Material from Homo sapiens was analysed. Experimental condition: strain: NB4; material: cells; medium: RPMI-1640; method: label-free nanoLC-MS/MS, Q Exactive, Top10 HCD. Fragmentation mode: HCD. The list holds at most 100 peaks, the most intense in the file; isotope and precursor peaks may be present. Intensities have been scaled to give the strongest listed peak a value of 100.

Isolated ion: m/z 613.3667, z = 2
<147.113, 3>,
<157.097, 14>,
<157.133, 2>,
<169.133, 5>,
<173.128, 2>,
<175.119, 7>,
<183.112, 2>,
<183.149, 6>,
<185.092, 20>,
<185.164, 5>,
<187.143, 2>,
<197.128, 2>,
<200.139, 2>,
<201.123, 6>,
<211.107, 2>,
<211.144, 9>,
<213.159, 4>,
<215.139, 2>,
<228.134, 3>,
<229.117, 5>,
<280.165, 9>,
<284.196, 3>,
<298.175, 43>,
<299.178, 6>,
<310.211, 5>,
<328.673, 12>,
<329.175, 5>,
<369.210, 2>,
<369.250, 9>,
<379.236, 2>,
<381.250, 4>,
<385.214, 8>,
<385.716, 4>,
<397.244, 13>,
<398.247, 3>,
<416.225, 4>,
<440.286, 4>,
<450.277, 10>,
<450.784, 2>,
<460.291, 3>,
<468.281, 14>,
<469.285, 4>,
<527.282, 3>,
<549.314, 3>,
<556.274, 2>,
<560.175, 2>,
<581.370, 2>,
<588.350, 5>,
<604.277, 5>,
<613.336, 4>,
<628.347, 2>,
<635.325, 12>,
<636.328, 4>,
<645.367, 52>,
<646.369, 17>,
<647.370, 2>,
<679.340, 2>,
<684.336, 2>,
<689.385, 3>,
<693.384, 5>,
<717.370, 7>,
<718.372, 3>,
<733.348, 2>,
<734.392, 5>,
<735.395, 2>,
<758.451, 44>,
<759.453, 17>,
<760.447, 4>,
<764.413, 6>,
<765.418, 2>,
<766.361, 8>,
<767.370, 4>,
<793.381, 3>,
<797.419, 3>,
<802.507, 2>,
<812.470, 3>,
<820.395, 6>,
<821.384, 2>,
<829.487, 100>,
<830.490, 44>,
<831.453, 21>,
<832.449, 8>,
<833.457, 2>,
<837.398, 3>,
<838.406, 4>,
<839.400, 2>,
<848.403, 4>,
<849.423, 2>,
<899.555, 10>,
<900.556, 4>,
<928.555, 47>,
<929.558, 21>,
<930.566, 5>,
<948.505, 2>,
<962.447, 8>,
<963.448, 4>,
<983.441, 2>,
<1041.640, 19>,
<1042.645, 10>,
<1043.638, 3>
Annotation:
ion	m/z
y1	175.119
y4	460.291
y5	588.350
y6	645.367
y7	758.451
y8	829.487
y9	928.555
y10	1041.640
b2	185.092
b3	298.175
b4	397.244
b5	468.281
b6	581.370
b3-H2O	280.165
b4-H2O	379.236
a2	157.097
a4	369.250
a5	440.286
internal PL-CO	183.149
internal LV-CO	185.164
internal TL-CO	187.143
internal TL-H2O	197.128
internal PL	211.144
internal LV	213.159
internal TL	215.139
internal LVA	284.196
internal PLV	310.211
internal PLVA	381.250
b3 iso1	299.178
b4 iso1	398.247
b5 iso1	469.285
y6 iso1	646.369
y6 iso2	647.370
y7 iso1	759.453
y8 iso1	830.490
y9 iso1	929.558
y9 iso2	930.566
y10 iso1	1042.645
Hits:
* SPLVAIGQTLAR (0.99)
Mods: none
Theoretical neutral mass: 1224.7190 Da
Precursor mass error: -0.1 ppm
Explained intensity: 68%
Observed mass: 1224.719 Da
Residues whose order the peaks leave open: S1-P2, T9-A11